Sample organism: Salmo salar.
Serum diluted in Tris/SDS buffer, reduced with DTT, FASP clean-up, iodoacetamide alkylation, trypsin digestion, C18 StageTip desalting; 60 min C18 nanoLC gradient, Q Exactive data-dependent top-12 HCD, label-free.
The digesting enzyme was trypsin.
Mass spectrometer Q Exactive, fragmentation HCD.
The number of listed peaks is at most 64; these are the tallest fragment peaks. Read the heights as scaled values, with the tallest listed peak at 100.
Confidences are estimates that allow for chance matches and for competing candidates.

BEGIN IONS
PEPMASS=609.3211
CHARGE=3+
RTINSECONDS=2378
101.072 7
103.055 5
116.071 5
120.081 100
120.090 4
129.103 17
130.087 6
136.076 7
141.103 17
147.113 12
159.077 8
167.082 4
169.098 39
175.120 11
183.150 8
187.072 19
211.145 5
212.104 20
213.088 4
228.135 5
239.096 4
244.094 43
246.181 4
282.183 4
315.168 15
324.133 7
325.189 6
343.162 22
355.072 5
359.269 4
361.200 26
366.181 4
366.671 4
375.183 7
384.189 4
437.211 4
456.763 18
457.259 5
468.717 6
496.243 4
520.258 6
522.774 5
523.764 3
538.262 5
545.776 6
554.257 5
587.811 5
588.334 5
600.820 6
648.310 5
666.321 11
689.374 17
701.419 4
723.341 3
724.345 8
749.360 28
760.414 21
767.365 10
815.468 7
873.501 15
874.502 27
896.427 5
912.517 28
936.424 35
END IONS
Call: [+57.0215]-EHITQTFPNINDLVK, probability 50% or EH[+57.0215]ITQTFPNINDLVK, probability 30% or E[+57.0215]HITQTFPNINDLVK, probability 5%
Peak identities, assuming the first:
147.113,y1
246.181,y2
359.269,y3
588.334,y5
701.419,y6
815.468,y7
912.517,y8
456.763,y8++
187.072,b1
324.133,b2
437.211,b3
538.262,b4
666.321,b5
767.365,b6
384.189,b6++
129.103,y1-H2O
130.087,y1-NH3
520.258,b4-H2O
648.310,b5-H2O
749.360,b6-H2O
375.183,b6-H2O++
896.427,b7-H2O
159.077,a1
212.104,internal PN
228.135,internal NI
325.189,internal PNI
343.162,internal IND
554.257,internal PNIND
101.072,imm Q
120.081,imm F